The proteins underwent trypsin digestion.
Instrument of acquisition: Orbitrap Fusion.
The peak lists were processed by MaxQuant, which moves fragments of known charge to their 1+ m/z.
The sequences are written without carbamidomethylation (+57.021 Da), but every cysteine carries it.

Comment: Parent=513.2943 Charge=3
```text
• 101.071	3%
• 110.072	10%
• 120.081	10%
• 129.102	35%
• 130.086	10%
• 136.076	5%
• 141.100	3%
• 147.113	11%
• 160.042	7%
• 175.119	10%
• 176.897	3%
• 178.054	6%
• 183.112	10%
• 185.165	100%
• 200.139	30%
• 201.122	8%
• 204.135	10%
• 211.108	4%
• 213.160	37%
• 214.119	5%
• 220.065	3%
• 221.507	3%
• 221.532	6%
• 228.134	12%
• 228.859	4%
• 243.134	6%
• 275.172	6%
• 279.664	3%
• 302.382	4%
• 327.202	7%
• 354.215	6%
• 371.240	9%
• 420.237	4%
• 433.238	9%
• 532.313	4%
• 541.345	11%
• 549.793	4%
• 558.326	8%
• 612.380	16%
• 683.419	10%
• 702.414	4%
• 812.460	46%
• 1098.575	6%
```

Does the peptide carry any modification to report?
The answer is no.

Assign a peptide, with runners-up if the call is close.
IVNIASTHGLVASAGK
Posterior probability: 99%

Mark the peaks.
185.165 a2
213.160 b2
129.102 y1-H2O
200.139 internal-NI-CO
228.134 internal-NI
147.113 y1
130.086 y1-NH3
110.072 imm(H)
204.135 y2
433.238 y5
327.202 b3
1098.575 y12
275.172 y3
214.119 internal-VN
702.414 y8
532.313 y6
420.237 y9(2+)
549.793 y12(2+)

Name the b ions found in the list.
b2 and b3.

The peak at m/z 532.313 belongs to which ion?
The peak at m/z 532.313 is y6: the last 6 residues (VASAGK), charge 1+.

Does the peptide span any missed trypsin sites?
No.

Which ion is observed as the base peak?
The peak at m/z 185.165 is the ion a2, which here means the first 2 residues (IV), charge 1+, minus CO.